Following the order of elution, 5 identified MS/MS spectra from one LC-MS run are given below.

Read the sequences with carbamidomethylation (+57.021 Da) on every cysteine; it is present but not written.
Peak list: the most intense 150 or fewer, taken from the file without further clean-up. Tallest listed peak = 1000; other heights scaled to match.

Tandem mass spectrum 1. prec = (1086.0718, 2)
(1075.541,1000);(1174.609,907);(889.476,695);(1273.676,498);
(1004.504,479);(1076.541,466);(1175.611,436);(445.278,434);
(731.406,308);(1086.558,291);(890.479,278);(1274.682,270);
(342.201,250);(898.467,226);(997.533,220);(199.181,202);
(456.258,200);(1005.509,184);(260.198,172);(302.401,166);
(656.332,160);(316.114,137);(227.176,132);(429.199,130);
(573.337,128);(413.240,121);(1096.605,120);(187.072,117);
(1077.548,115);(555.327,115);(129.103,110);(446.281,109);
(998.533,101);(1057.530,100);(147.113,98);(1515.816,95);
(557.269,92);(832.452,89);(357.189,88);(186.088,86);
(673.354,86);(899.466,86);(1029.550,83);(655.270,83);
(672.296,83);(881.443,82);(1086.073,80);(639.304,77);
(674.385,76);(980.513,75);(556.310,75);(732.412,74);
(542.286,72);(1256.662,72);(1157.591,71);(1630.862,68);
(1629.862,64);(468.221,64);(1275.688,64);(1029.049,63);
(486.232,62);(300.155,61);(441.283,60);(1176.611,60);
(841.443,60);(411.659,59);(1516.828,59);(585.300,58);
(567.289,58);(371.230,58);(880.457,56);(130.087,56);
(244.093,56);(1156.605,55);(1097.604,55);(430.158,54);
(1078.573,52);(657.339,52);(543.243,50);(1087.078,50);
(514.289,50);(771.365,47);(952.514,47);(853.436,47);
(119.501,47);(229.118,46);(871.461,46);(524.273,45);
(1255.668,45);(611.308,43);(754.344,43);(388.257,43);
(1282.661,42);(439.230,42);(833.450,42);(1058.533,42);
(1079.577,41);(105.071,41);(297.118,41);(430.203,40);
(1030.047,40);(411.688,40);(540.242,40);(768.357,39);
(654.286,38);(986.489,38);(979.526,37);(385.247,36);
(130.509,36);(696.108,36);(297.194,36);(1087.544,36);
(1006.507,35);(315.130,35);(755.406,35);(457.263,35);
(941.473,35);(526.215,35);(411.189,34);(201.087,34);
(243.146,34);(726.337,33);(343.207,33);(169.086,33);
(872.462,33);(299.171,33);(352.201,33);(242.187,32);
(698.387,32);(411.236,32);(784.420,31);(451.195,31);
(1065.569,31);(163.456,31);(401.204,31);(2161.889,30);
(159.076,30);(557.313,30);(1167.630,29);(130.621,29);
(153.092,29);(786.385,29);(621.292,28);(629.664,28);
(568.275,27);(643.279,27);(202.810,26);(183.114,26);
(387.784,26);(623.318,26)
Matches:
* LLDAENK[GG]VVAN[Deamidated]GTGTQGQLK, very likely
Explained intensity: 82%; Protein: Beta-glucuronidase (GUSB, P08236); Species: Homo sapiens
Matched peaks: 129.10 y1-H2O, 130.09 y1-NH3, 147.11 y1, 159.08 int GT, 186.09 int QG, 187.07 int DA, 199.18 a2, 201.09 int AE, 227.18 b2, 229.12 int LD, 242.19 y2-H2O, 244.09 int EN, 260.20 y2, 297.12 int AEN-H2O, 299.17 int GQL, 300.16 int LDA, 315.13 int AEN, 316.11 int DAE, 342.20 b3, 343.21 b3 M+1, 357.19 int NK[GG], 371.23 y3-NH3, 385.25 a4, 388.26 y3, 413.24 b4, 429.20 int LDAE, 430.16 int DAEN, 430.20 int LDAE M+1, 441.28 int K[GG]VV, 445.28 y4, 446.28 y4 M+1, 456.26 int NK[GG]V, 457.26 int NK[GG]V M+1, 468.22 int ENK[GG]-H2O, 486.23 int ENK[GG], 514.29 a5, 524.27 b5-H2O, 542.29 b5, 555.33 int NK[GG]VV, 556.31 y5-NH3, 557.27 int AENK[GG], 557.31 y5-NH3 M+1, 573.34 y5, 585.30 int ENK[GG]V, 639.30 b6-NH3, 656.33 b6, 657.34 b6 M+1, 674.39 y6, 731.41 y7, 732.41 y7 M+1, 832.45 y8, 833.45 y8 M+1, 871.46 y9-H2O, 872.46 y9-H2O M+1, 880.46 b7-H2O, 881.44 b7-NH3, 889.48 y9, 890.48 y9 M+1, 898.47 b7, 899.47 b7 M+1, 979.53 b8-H2O, 980.51 b8-NH3, 986.49 y10-H2O, 997.53 b8, 998.53 b8 M+1, 1004.50 y10, 1005.51 y10 M+1, 1006.51 y10 M+2, 1057.53 y11-H2O, 1058.53 y11-H2O M+1, 1075.54 y11, 1076.54 y11 M+1, 1077.55 y11 M+2, 1086.07 precursor(2+), 1096.61 b9, 1097.60 b9 M+1, 1156.61 y12-H2O, 1157.59 y12-NH3, 1167.63 b10, 1174.61 y12, 1175.61 y12 M+1, 1176.61 y12 M+2, 1255.67 y13-H2O, 1256.66 y13-NH3, 1273.68 y13, 1274.68 y13 M+1, 1275.69 y13 M+2, 1282.66 b11, 1515.82 y14, 1516.83 y14 M+1, 1629.86 y15, 1630.86 y15 M+1

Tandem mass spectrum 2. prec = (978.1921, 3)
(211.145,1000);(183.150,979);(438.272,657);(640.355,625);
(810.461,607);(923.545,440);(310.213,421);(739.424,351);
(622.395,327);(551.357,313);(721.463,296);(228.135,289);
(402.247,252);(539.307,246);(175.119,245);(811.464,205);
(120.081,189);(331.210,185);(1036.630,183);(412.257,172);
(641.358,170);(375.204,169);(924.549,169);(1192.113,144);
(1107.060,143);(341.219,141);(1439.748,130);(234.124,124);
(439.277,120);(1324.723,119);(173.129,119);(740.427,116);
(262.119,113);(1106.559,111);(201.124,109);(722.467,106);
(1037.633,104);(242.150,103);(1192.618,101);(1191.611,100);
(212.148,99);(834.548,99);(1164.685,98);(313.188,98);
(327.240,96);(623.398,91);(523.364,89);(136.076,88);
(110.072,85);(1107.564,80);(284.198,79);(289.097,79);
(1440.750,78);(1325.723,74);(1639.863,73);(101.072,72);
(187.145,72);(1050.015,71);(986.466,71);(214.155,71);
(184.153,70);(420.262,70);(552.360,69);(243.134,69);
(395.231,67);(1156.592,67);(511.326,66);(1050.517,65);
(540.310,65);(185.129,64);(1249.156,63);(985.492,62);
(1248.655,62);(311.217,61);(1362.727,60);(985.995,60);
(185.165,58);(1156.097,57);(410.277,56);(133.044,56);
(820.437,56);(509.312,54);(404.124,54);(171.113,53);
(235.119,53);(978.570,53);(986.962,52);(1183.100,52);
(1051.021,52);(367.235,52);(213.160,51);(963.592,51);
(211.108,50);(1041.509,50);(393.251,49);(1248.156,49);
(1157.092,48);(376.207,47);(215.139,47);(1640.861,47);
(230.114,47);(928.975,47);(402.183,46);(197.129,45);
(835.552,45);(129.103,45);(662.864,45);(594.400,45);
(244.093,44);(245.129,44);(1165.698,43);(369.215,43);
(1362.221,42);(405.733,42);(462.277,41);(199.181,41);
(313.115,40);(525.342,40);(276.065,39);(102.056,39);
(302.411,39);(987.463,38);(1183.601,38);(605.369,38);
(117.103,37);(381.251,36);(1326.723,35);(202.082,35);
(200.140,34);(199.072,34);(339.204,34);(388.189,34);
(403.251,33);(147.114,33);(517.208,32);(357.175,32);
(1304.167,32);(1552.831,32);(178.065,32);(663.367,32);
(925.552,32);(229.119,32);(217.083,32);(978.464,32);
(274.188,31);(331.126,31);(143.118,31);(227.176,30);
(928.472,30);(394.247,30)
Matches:
* PIVQIAVIENSESLDCQLLAVTHAGVR, near certain
Explained intensity: 86%; Protein: Nuclear pore complex protein Nup155 (NUP155, O75694); Species: Homo sapiens
Matched peaks: 101.07 immonium Q, 102.06 immonium E, 110.07 immonium H, 133.04 immonium C(cam), 143.12 int AV-CO, 171.11 int AV, 173.13 int SL-CO, 175.12 y1, 183.15 a2, 184.15 a2 M+1, 185.13 int IA, 185.17 int IV-CO, 199.07 int SE-H2O, 199.18 int LL-CO, 200.14 int VQ-CO, 201.12 int SL, 202.08 int NS, 211.15 b2, 212.15 b2 M+1, 213.16 int IV, 214.16 int QI-CO, 215.14 int IE-CO, 217.08 int SE, 227.18 int LL, 228.14 int VQ, 229.12 int LD, 242.15 int QI, 243.13 int IE, 244.09 int EN, 274.19 y2, 276.07 int DC, 284.20 int IAV, 289.10 int CQ, 310.21 b3, 311.22 b3 M+1, 313.12 int ENS-H2O, 313.19 int QIA, 331.13 int ENS, 331.21 y3, 341.22 int IVQ, 357.18 int IEN, 402.18 int CQL, 402.25 y4, 403.25 y4 M+1, 404.12 int DCQ, 405.73 y8(2+), 410.28 a4, 412.26 int VQIA, 420.26 b4-H2O, 438.27 b4, 439.28 b4 M+1, 462.28 y9(2+), 517.21 int LDCQ, 523.36 a5, 539.31 y5, 540.31 y5 M+1, 551.36 b5, 552.36 b5 M+1, 594.40 a6, 605.37 b6-NH3, 622.40 b6, 623.40 b6 M+1, 640.36 y6, 641.36 y6 M+1, 662.86 y12(2+), 663.37 y12(2+) M+1, 721.46 b7, 722.47 b7 M+1, 739.42 y7, 740.43 y7 M+1, 810.46 y8, 811.46 y8 M+1, 820.44 y15(2+), 834.55 b8, 835.55 b8 M+1, 923.55 y9, 924.55 y9 M+1, 925.55 y9 M+2, 928.47 y17(2+), 928.98 y17(2+) M+1, 963.59 b9, 985.49 y18(2+), 986.00 y18(2+) M+1, 1036.63 y10, 1037.63 y10 M+1, 1041.51 y19-NH3(2+), 1050.02 y19(2+), 1050.52 y19(2+) M+1, 1051.02 y19(2+) M+2, 1106.56 y20(2+), 1107.06 y20(2+) M+1, 1107.56 y20(2+) M+2, 1156.10 y21(2+), 1156.59 y21(2+) M+1, 1157.09 y21(2+) M+2, 1183.10 y22-NH3(2+), 1183.60 y22-NH3(2+) M+1, 1191.61 y22(2+), 1192.11 y22(2+) M+1, 1192.62 y22(2+) M+2, 1248.16 y23(2+), 1248.66 y23(2+) M+1, 1249.16 y23(2+) M+2, 1324.72 y12, 1325.72 y12 M+1, 1326.72 y12 M+2, 1439.75 y13, 1440.75 y13 M+1, 1552.83 y14, 1639.86 y15, 1640.86 y15 M+1

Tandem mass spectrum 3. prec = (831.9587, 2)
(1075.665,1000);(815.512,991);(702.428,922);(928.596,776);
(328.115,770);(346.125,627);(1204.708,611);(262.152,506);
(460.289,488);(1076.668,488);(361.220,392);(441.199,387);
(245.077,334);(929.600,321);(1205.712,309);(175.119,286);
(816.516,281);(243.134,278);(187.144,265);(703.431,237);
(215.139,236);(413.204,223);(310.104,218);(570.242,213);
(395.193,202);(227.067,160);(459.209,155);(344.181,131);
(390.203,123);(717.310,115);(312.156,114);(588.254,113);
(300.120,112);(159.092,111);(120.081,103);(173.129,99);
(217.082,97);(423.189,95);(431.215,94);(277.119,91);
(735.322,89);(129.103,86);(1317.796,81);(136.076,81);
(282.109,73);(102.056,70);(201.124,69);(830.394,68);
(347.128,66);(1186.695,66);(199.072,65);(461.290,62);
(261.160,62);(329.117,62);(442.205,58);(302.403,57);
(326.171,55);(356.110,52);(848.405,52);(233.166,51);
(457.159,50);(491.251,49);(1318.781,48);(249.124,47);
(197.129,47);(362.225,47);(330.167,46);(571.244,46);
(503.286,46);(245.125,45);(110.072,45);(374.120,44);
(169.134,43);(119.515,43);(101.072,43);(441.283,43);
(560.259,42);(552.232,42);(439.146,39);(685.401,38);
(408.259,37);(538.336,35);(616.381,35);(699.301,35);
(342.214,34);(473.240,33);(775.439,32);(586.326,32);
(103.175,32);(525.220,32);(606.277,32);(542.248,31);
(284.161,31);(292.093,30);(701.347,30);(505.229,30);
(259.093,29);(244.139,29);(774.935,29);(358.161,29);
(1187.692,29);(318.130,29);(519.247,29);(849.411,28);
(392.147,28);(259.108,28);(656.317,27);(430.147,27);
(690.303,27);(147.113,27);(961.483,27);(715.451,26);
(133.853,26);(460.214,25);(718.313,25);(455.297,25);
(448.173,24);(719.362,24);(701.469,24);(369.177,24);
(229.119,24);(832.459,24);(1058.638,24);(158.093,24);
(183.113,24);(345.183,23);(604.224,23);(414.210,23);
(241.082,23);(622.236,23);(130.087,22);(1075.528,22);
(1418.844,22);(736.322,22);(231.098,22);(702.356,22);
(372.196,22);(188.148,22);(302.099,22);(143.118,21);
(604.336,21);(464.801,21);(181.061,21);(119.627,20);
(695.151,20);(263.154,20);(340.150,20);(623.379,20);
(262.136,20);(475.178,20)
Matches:
* EDTLQ[Deamidated]FLIK[GG]VVSR, very likely
Explained intensity: 81%; Protein: Condensin complex subunit 1 (NCAPD2, Q15021); Species: Homo sapiens
Matched peaks: 102.06 a1, 120.08 immonium F, 158.09 y1-NH3, 175.12 y1, 187.14 int TL-CO, 188.15 int TL-CO M+1, 197.13 int TL-H2O, 215.14 int TL, 217.08 a2, 227.07 b2-H2O, 233.17 int FL-CO, 243.13 int LQ[Deamidated], 244.14 y2-H2O, 245.08 b2, 245.13 y2-NH3, 249.12 int Q[Deamidated]F-CO, 261.16 int FL, 262.15 y2, 263.15 y2 M+1, 277.12 int Q[Deamidated]F, 312.16 int DTL-H2O, 318.13 a3, 326.17 int TLQ[Deamidated]-H2O, 328.12 b3-H2O, 329.12 b3-H2O M+1, 330.17 int DTL, 342.21 int K[GG]V, 344.18 int TLQ[Deamidated], 345.18 int TLQ[Deamidated] M+1, 346.13 b3, 347.13 b3 M+1, 361.22 y3, 362.23 y3 M+1, 390.20 int LQ[Deamidated]F, 408.26 y6(2+), 431.22 a4, 441.20 b4-H2O, 441.28 int K[GG]VV, 442.21 b4-H2O M+1, 455.30 int IK[GG]V, 459.21 b4, 460.21 b4 M+1, 460.29 y4, 461.29 y4 M+1, 464.80 y7(2+), 491.25 int TLQ[Deamidated]F, 503.29 int LQ[Deamidated]FL, 538.34 y8(2+), 560.26 a5, 570.24 b5-H2O, 571.24 b5-H2O M+1, 588.25 b5, 616.38 int FLIK[GG], 685.40 y5-NH3, 702.43 y5, 703.43 y5 M+1, 717.31 b6-H2O, 718.31 b6-H2O M+1, 735.32 b6, 736.32 b6 M+1, 815.51 y6, 816.52 y6 M+1, 848.41 b7, 849.41 b7 M+1, 928.60 y7, 929.60 y7 M+1, 961.48 b8, 1058.64 y8-NH3, 1075.67 y8, 1076.67 y8 M+1, 1186.70 y9-H2O, 1187.69 y9-H2O M+1, 1204.71 y9, 1205.71 y9 M+1, 1317.80 y10, 1418.84 y11

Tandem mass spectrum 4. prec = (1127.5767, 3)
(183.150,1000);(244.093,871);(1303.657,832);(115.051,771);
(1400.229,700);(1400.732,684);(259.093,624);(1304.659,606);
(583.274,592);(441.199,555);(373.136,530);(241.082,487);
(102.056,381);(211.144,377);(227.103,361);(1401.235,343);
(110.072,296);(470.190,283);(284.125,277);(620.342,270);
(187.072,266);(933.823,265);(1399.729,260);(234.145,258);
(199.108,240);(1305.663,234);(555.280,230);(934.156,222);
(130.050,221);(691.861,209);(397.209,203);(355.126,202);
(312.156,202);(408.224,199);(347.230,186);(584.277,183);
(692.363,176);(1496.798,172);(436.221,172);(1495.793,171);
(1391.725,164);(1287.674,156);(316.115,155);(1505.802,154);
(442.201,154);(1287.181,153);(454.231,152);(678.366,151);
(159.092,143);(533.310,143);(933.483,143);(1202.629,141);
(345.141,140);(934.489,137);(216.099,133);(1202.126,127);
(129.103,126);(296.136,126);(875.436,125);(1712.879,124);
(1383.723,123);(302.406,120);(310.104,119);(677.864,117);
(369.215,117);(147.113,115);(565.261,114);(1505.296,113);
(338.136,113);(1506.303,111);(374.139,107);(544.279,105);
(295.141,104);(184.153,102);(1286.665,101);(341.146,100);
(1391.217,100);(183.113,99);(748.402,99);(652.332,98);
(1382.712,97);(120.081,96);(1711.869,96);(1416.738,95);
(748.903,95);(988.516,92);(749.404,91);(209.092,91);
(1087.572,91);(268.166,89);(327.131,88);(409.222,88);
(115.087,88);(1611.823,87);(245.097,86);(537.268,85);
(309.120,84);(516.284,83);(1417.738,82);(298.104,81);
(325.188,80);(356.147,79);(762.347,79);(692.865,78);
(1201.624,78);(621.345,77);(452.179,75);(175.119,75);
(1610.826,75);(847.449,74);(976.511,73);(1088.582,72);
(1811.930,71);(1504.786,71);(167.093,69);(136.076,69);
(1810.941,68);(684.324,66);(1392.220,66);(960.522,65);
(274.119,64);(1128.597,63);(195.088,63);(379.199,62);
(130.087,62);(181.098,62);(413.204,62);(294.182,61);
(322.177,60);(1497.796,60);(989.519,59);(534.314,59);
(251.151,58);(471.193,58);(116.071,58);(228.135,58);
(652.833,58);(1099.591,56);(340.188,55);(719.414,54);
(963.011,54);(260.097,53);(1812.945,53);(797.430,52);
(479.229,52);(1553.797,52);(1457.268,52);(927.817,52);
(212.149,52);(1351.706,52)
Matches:
* GGEEPLPEGLFW[Dioxidation]LLVTGHIPTEEQVSWLSK, very likely
Explained intensity: 57%; Protein: Citrate synthase, mitochondrial (CS, O75390); Species: Homo sapiens
Matched peaks: 102.06 immonium E, 110.07 immonium H, 115.05 b2, 120.08 immonium F, 129.10 y1-H2O, 130.09 y1-NH3, 147.11 y1, 159.09 immonium W, 216.10 a3, 234.15 y2, 244.09 b3, 245.10 b3 M+1, 284.13 int PEG, 296.14 int TGH, 298.10 int GEE-H2O, 316.12 int GEE, 322.18 int EPL-H2O, 338.14 int EEP-H2O, 340.19 int EPL, 345.14 a4, 347.23 y3, 355.13 b4-H2O, 356.15 int EEP, 373.14 b4, 374.14 b4 M+1, 397.21 int LPEG, 409.22 int TGHI, 452.18 b5-H2O, 470.19 b5, 471.19 b5 M+1, 479.23 int LFW[Dioxidation], 516.28 y4-NH3, 533.31 y4, 534.31 y4 M+1, 544.28 y9-H2O(2+), 555.28 a6, 565.26 b6-H2O, 583.27 b6, 584.28 b6 M+1, 620.34 y5, 621.35 y5 M+1, 652.33 y11(2+), 652.83 y11(2+) M+1, 684.32 int PTEEQV, 719.41 y6, 762.35 int PEGLFW[Dioxidation], 976.51 y8, 1201.62 y20(2+), 1202.13 y20(2+) M+1, 1202.63 y20(2+) M+2, 1303.66 y11, 1304.66 y11 M+1, 1305.66 y11 M+2, 1391.22 y24-NH3(2+), 1391.73 y24-NH3(2+) M+1, 1392.22 y24-NH3(2+) M+2, 1399.73 y24(2+), 1400.23 y24(2+) M+1, 1400.73 y24(2+) M+2, 1401.24 y24(2+) M+3, 1416.74 y12, 1417.74 y12 M+1, 1495.79 y26-H2O(2+), 1504.79 y26(2+), 1505.30 y26(2+) M+1, 1505.80 y26(2+) M+2, 1506.30 y26(2+) M+3, 1553.80 y13, 1610.83 y14, 1611.82 y14 M+1, 1711.87 y15, 1712.88 y15 M+1, 1810.94 y16, 1811.93 y16 M+1, 1812.95 y16 M+2

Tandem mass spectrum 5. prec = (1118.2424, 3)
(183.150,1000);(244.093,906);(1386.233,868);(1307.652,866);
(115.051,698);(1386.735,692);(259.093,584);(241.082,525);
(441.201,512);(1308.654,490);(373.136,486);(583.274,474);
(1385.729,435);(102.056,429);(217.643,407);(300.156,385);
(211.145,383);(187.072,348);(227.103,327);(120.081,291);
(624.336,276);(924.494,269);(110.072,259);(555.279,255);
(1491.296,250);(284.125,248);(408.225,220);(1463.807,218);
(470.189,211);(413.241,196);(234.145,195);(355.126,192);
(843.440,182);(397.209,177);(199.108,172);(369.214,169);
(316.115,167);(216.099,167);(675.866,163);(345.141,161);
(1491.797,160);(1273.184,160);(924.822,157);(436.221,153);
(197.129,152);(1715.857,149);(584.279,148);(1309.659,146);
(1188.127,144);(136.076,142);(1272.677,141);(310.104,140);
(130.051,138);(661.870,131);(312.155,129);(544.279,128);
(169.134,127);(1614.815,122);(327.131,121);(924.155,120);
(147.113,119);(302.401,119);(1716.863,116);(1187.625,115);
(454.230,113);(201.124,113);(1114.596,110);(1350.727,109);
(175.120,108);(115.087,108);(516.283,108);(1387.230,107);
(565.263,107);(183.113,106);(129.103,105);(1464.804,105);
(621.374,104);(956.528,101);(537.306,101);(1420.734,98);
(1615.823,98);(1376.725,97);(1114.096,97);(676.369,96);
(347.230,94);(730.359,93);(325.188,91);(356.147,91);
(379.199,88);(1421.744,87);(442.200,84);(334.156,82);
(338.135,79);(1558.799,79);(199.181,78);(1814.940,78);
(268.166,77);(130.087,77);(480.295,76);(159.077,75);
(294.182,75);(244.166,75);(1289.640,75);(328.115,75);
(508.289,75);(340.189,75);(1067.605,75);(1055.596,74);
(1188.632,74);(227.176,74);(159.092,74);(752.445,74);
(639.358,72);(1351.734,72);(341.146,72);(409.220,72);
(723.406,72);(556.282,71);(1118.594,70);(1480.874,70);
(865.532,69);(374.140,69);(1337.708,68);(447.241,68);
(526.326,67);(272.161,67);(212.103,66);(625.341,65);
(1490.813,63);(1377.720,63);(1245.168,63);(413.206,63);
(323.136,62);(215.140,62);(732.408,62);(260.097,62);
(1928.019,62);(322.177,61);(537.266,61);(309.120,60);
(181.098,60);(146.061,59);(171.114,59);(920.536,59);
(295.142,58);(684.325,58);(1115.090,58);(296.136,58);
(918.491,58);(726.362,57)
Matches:
* GGEEPLPEGLFWLLVTGHIPTEEQVSW[Trp->Kynurenin]LSK, very likely
Explained intensity: 52%; Protein: Citrate synthase, mitochondrial (CS, O75390); Species: Homo sapiens
Matched peaks: 102.06 immonium E, 110.07 immonium H, 115.05 b2, 120.08 immonium F, 129.10 y1-H2O, 130.09 y1-NH3, 147.11 y1, 159.09 immonium W, 216.10 a3, 234.15 y2, 244.09 b3, 284.13 int PEG, 296.14 int TGH, 300.16 int EGL, 316.12 int GEE, 322.18 int EPL-H2O, 338.14 int EEP-H2O, 340.19 int EPL, 345.14 a4, 347.23 y3, 355.13 b4-H2O, 356.15 int EEP, 373.14 b4, 374.14 b4 M+1, 397.21 int LPEG, 409.22 int TGHI, 447.24 int LFW, 470.19 b5, 537.31 y4, 544.28 int PEGLF, 555.28 y9(2+), 565.26 b6-H2O, 583.27 b6, 584.28 b6 M+1, 624.34 y5, 625.34 y5 M+1, 684.33 int PTEEQV, 723.41 y6, 730.36 int PEGLFW, 1114.10 y19(2+), 1114.60 y19(2+) M+1, 1115.09 y19(2+) M+2, 1187.63 y20(2+), 1188.13 y20(2+) M+1, 1188.63 y20(2+) M+2, 1272.68 y22(2+), 1273.18 y22(2+) M+1, 1289.64 y11-H2O, 1307.65 y11, 1308.65 y11 M+1, 1309.66 y11 M+2, 1376.73 y24-H2O(2+), 1385.73 y24(2+), 1386.23 y24(2+) M+1, 1386.74 y24(2+) M+2, 1387.23 y24(2+) M+3, 1420.73 y12, 1421.74 y12 M+1, 1614.82 y14, 1615.82 y14 M+1, 1715.86 y15, 1716.86 y15 M+1, 1814.94 y16, 1928.02 y17

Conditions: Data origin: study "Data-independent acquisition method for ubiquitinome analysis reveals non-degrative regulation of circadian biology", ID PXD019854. Organism: Homo sapiens. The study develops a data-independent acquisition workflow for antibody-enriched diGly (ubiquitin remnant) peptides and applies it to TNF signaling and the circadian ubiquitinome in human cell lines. Sample details: strain: U2OS; material: cells; treatment: MG132 (proteasome inhibitor); dose: 10 µM; time: 4 h; medium: DMEM with 10% fetal bovine serum; extract: diGly (K-ε-GG) antibody enrichment; fraction: pool P2. The proteins had been digested by trypsin. Spectra were acquired by HCD fragmentation; the instrument was Q Exactive.